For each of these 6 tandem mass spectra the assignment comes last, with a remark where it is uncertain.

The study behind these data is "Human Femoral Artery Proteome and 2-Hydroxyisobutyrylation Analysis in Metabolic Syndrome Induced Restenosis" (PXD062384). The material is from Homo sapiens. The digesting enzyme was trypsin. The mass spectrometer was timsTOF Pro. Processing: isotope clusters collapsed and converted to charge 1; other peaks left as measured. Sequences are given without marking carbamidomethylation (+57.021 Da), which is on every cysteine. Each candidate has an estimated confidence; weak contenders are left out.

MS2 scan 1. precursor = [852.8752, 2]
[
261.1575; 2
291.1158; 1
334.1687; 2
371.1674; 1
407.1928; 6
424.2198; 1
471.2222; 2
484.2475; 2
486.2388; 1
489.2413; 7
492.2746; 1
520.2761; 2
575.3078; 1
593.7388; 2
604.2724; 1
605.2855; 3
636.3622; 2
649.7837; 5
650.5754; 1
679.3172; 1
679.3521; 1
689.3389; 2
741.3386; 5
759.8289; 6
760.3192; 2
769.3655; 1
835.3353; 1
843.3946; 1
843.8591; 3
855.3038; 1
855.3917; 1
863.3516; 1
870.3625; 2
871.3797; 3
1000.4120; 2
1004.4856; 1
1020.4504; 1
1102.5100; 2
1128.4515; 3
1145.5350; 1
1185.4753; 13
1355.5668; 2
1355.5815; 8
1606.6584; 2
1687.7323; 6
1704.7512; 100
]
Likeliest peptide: no confident match

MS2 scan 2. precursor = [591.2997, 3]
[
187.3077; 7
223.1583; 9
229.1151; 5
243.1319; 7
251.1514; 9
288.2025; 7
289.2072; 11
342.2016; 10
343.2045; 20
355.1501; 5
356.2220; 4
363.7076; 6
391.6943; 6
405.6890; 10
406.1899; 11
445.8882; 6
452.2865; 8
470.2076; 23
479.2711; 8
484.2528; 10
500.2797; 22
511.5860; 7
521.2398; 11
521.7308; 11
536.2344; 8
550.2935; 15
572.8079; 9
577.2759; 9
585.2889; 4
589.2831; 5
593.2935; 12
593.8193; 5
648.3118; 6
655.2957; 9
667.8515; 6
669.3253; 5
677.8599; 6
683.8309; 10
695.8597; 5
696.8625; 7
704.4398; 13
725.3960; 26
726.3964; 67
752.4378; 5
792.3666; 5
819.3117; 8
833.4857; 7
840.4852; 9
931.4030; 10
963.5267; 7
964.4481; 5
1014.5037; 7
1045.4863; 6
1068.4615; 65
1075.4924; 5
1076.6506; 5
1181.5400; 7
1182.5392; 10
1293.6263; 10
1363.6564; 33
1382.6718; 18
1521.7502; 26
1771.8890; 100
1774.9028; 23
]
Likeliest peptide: not identified

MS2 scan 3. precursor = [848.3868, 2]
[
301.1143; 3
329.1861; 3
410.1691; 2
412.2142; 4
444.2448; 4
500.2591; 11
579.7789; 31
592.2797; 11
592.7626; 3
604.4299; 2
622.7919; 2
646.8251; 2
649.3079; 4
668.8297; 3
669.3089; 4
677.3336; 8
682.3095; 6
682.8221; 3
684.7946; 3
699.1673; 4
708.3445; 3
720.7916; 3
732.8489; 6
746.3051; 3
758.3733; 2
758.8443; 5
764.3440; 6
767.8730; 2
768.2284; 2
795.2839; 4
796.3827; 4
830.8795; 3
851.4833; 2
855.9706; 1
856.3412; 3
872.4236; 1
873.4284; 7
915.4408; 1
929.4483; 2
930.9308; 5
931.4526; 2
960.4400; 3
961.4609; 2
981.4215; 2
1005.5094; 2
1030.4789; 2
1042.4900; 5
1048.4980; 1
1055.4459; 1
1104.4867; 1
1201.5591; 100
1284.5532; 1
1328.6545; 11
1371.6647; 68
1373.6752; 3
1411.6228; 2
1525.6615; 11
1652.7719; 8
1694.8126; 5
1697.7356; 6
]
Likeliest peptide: unassigned

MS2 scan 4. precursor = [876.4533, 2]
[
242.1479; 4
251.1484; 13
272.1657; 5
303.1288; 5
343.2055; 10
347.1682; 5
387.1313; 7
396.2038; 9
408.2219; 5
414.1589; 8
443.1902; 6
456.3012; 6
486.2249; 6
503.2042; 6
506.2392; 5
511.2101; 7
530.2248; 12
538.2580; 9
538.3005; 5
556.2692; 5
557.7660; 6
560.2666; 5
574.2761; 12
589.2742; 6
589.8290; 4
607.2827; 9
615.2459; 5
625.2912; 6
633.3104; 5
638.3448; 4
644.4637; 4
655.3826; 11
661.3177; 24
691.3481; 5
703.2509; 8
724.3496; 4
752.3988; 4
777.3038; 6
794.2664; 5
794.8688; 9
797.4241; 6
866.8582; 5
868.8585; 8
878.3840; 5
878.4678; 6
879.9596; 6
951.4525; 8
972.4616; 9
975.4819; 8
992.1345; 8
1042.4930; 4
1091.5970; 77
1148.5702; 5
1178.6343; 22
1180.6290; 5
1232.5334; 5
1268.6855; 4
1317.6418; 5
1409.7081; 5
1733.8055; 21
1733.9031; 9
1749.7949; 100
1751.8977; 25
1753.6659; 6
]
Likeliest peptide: none found

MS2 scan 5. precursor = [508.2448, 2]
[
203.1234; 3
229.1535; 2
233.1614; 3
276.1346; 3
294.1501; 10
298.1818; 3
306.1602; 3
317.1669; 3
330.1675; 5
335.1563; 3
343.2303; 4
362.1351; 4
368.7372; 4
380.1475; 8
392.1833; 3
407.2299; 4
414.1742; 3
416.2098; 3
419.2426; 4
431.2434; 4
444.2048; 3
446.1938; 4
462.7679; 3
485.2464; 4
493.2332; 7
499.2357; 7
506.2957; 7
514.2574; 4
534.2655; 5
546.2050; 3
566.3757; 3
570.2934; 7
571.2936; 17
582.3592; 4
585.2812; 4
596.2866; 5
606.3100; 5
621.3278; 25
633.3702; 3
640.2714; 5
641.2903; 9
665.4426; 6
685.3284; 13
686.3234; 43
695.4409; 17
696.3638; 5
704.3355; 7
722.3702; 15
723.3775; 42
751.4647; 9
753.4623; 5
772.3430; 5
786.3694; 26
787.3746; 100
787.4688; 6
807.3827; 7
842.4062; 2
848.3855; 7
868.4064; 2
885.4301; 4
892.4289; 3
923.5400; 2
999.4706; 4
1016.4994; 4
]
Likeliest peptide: not identified

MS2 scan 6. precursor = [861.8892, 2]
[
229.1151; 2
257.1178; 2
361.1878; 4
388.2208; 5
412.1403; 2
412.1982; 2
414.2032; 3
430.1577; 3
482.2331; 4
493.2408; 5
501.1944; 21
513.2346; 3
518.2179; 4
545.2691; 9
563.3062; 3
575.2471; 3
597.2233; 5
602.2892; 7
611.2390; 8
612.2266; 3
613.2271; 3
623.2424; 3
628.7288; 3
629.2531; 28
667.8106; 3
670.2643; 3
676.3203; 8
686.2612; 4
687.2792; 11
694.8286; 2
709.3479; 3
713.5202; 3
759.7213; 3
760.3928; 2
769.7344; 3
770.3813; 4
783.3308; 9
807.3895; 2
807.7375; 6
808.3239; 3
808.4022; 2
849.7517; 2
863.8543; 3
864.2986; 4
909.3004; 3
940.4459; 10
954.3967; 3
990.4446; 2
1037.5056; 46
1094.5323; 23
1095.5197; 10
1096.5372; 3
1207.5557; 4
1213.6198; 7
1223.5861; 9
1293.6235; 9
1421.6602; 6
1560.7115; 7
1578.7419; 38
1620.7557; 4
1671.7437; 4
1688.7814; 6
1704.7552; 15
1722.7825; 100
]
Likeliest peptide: unassigned